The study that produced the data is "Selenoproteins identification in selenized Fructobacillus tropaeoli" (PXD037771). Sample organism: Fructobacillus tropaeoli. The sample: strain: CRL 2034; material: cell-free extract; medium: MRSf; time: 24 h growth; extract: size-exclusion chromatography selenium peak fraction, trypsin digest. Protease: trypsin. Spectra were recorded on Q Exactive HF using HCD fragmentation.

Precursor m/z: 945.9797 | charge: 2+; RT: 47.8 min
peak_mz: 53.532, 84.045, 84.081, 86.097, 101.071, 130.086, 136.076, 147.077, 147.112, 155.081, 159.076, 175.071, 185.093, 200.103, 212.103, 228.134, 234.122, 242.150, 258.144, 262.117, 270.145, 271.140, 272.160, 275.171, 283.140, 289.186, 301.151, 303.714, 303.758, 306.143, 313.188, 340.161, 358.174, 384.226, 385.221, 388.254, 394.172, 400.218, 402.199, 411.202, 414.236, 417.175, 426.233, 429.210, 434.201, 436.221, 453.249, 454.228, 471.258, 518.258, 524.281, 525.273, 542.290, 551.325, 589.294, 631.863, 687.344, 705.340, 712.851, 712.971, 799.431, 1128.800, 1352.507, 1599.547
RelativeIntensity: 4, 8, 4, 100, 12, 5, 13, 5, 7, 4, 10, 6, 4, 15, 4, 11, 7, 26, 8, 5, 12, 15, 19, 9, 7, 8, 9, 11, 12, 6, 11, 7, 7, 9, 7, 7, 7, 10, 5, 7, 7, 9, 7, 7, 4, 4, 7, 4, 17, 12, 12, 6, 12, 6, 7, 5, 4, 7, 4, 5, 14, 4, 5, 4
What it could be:
1. GAATGLQISDLQAFADGQK, 90%
Chemical formula: C81H131N23O29 | Share of listed intensity explained: 48% | Backbone bonds with an ion: 8 of 18 | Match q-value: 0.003 | Protein match: XRE family transcriptional regulator (FTRO_0012280, A0A3F3H0U1) | Protein positions: 19-37 | Protein's organism: Fructobacillus tropaeoli | Measured neutral mass: 1889.945 Da | Cleavage: one end was not made by the enzyme
Ions assigned: y(1) (147.112), y(2) (275.171), y(5) (518.258), b(3) (200.103), b(4) (301.151), b(5) (358.174), b(6) (471.258), b(9) (799.431), y(1)-NH3 (130.086), y(2)-NH3 (258.144), y(4)-H2O (429.210), b(4)-H2O (283.140), b(5)-H2O (340.161), b(6)-H2O (453.249), a(2) (101.071), internal TGL (272.160), internal LQA (313.188), internal TGLQ (400.218), imm. Q-NH3 (84.045), imm. K-NH3 (84.081), imm. L/I (86.097)